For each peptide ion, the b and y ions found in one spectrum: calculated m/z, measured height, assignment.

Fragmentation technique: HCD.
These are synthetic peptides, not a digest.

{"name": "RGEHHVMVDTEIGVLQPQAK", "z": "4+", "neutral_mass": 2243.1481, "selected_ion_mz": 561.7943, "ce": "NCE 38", "masses": [1291.58, 840.49, 731.35, 716.36, 684.40, 646.30, 617.29, 581.77, 531.25, 480.23, 473.74, 443.26, 424.20, 358.68, 346.21, 309.15, 218.15, 147.11], "heights": [7, 16, 23, 25, 27, 56, 19, 24, 43, 16, 20, 100, 45, 48, 6, 33, 17, 61], "annotation": ["b11", "y8", "b13^2+", "b6", "y6", "b11^2+", "b5", "b10^2+", "b9^2+", "b4", "b8^2+", "y4", "b7^2+", "b6^2+", "y3", "b5^2+", "y2", "y1"]}

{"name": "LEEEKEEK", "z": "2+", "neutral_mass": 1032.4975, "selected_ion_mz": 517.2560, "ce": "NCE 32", "masses": [920.42, 791.38, 758.36, 276.16, 243.13, 147.11], "heights": [51, 100, 24, 19, 51, 39], "annotation": ["y7", "y6", "b6", "y2", "b2", "y1"]}

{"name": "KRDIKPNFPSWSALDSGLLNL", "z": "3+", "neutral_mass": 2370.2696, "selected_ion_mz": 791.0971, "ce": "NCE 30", "masses": [1122.09, 986.53, 950.49, 921.98, 878.46, 764.41, 731.39, 728.89, 685.37, 641.41, 592.33, 513.31, 500.29, 400.23, 359.23, 285.20, 246.14, 132.10], "heights": [26, 6, 5, 5, 5, 14, 2, 4, 5, 19, 3, 6, 4, 18, 15, 6, 100, 26], "annotation": ["y20^2+", "y18^2+", "b17^2+", "b16^2+", "b15^2+", "b13^2+", "y7", "b12^2+", "b11^2+", "b5", "b10^2+", "b4", "b8^2+", "b3", "y3", "b2", "y2", "y1"]}

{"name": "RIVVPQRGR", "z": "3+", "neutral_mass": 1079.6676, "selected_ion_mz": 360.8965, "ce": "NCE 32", "masses": [811.49, 712.42, 693.44, 613.35, 516.30, 468.33, 462.79, 453.79, 425.27, 406.25, 369.26, 356.71, 307.18, 270.19, 232.14, 194.62, 175.12], "heights": [4, 6, 5, 29, 3, 50, 62, 4, 3, 28, 100, 11, 25, 30, 20, 2, 34], "annotation": ["y7", "y6", "b6", "y5", "y4", "b4", "y8^2+", "b8^2+", "b7^2+", "y7^2+", "b3", "y6^2+", "y5^2+", "b2", "y2", "y3^2+", "y1"]}

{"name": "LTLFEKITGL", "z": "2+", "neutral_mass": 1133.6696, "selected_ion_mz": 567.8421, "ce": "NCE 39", "masses": [1021.59, 1003.58, 946.56, 920.55, 845.51, 807.46, 732.43, 660.39, 604.33, 531.35, 502.29, 475.29, 404.23, 403.26, 328.22, 290.17, 215.14, 189.12, 132.10], "heights": [1, 1, 1, 5, 2, 21, 17, 23, 1, 29, 1, 2, 1, 7, 4, 18, 100, 33, 27], "annotation": ["y9", "b9", "b8", "y8", "b7", "y7", "b6", "y6", "b5", "y5", "b9^2+", "b4", "y7^2+", "y4", "b3", "y3", "b2", "y2", "y1"]}

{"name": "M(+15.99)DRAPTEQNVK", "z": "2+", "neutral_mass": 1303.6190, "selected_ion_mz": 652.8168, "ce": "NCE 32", "masses": [1158.52, 1059.45, 945.41, 886.46, 817.35, 815.43, 718.37, 688.31, 617.33, 587.26, 579.76, 579.30, 530.23, 521.79, 490.21, 488.28, 473.21, 419.17, 409.18, 408.22, 360.22, 344.66, 263.07, 246.18, 147.11], "heights": [42, 99, 75, 20, 89, 31, 4, 38, 5, 5, 33, 4, 70, 62, 40, 28, 70, 15, 32, 4, 36, 6, 4, 63, 100], "annotation": ["b10", "b9", "b8", "y8", "b7", "y7", "y6", "b6", "y5", "b5", "b10^2+", "y10^2+", "b9^2+", "y9^2+", "b4", "y4", "b8^2+", "b3", "b7^2+", "y7^2+", "y3", "b6^2+", "b2", "y2", "y1"]}